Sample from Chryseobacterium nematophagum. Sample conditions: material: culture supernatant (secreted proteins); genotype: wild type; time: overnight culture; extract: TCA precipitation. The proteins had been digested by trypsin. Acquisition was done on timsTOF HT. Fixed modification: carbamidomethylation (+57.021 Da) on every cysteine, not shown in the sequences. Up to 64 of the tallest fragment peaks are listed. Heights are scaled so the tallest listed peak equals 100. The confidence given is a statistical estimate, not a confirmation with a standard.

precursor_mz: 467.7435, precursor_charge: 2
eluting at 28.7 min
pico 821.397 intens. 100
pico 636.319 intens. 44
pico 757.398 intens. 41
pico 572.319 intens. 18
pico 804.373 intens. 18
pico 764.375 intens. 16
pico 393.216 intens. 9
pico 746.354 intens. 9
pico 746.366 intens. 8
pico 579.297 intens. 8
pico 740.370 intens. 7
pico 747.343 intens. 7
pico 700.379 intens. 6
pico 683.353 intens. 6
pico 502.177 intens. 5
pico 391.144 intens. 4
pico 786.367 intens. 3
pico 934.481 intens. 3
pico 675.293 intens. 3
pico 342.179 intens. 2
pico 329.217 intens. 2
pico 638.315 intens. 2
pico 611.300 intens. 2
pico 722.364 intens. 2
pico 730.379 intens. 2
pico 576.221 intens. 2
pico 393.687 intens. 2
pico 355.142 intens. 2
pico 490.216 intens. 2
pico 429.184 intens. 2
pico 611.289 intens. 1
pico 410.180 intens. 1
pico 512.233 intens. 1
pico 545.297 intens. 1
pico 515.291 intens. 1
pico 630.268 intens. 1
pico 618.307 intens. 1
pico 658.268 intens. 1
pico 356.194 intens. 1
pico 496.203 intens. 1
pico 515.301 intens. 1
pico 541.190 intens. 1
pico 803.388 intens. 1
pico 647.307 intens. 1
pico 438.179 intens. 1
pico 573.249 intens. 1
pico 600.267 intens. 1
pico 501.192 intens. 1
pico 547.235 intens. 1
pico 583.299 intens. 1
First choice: IGQGWM(ox)VK (confidence 99%)
Calculated monoisotopic mass: 933.4742 Da; Intensity explained: 78%; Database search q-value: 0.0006; Neutral mass: 933.472 Da
Peak annotations: 329.22 -> y3-CH4SO, 356.19 -> b4, 391.14 -> internal GWM(ox), 393.22 -> y3, 490.22 -> internal GWM(ox)V, 515.30 -> y4-CH4SO, 572.32 -> y5-CH4SO, 579.30 -> y4, 636.32 -> y5, 700.38 -> y6-CH4SO, 747.34 -> y6-NH3, 757.40 -> y7-CH4SO, 764.38 -> y6, 804.37 -> y7-NH3, 821.40 -> y7, 934.48 -> parent